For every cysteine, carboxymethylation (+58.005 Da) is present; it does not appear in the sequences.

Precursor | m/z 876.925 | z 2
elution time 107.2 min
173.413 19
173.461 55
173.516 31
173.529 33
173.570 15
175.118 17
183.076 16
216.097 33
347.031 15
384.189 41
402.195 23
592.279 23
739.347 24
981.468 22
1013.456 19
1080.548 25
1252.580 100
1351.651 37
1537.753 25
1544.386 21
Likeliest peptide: SQSVVGDVLEFGN(deam)SWK
Certainty: good
Competing matches: n/a
PTMs: deamidation on N13
Chemical formula: C78H117N19O27
Explained intensity: 59%
Backbone bonds with an ion: 7 of 15
Precursor neutral mass: 1751.835 Da
Stretches of unproven order: S1-Q2, S3-V4, G6-D7, L9-E10, G12-K16
Fragment annotation: 592.279 (y5); 739.347 (y6); 981.468 (y8); 1080.548 (y9); 1252.580 (y11); 1351.651 (y12); 1537.753 (y14); 216.097 (b2); 402.195 (b4); 384.189 (b4-H2O)

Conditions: Material from Sus scrofa was analysed. Conditions of this sample: material: vocal fold; treatment: decellularized. The proteins were cleaved with trypsin. Instrument for these spectra: Orbitrap Fusion.